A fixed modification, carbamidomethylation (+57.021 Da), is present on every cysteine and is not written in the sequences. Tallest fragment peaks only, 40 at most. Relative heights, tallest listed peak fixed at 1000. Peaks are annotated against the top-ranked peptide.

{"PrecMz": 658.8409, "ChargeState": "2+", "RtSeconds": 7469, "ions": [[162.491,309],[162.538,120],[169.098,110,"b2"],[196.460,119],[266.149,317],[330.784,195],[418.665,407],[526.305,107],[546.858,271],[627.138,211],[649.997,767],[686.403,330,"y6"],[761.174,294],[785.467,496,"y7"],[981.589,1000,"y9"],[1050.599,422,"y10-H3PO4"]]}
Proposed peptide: APS[+79.9663]PVVFPGLPR
Confidence: 90%
Modified residues: phosphorylation on S3
Formula: C59H94N15O17P
Mass error: -1.3 ppm
Cleavages seen: 4 of 11
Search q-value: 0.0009
Precursor neutral mass: 1315.667 Da

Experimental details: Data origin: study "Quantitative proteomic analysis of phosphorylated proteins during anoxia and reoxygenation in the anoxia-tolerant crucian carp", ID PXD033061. Material from Carassius carassius was analysed. Digested with trypsin. Mass spectrometer used: Q Exactive.